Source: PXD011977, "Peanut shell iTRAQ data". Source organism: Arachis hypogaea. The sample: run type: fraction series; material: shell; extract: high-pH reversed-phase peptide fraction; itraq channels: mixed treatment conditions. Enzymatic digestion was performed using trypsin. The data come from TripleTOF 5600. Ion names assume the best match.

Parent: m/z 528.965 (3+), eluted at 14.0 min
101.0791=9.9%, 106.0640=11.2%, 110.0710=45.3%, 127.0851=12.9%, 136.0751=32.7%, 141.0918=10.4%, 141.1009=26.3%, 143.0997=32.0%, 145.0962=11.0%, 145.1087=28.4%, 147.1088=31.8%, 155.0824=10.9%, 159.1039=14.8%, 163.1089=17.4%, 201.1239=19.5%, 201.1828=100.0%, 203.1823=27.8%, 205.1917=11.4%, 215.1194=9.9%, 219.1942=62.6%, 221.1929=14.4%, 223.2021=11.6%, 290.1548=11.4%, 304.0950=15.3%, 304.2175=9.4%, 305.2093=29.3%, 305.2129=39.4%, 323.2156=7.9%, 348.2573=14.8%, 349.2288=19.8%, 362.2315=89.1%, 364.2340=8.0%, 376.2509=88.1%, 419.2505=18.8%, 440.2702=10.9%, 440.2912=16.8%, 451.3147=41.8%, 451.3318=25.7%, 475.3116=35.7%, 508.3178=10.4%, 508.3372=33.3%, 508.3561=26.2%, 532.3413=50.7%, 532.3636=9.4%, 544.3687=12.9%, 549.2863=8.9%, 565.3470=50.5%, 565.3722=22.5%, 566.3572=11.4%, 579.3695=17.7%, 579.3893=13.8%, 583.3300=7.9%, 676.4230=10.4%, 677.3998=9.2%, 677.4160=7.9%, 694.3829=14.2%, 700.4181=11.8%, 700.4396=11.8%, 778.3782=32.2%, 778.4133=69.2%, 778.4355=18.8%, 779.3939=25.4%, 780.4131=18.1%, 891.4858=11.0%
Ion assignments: 451.3147 y1 +K[iTRAQ8plex], 508.3372 y2 +G, 565.3722 y3 +G, 376.2509 b1 +[iTRAQ8plex]-A, 475.3116 b2 +V, 532.3413 b3 +G, 778.4133 b5 +MD, 891.4858 b6 +L, 348.2573 a1, 304.0950 int. GMD, 305.2129 cleaved tag
First choice: [iTRAQ8plex]-AVGMDLEGGK[iTRAQ8plex]
Probability correct: 0.99
Mods: an iTRAQ 8-plex tag on the N-terminus and an iTRAQ 8-plex tag on K10 | Monoisotopic mass: 1583.8803 Da | Share of listed intensity explained: 27% | Bond coverage: 8 of 9 | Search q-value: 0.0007 | Protein match: tyrosine--tRNA ligase (Ahy_A02g005636, A0A445E7G1) | Measured neutral mass: 1583.873 Da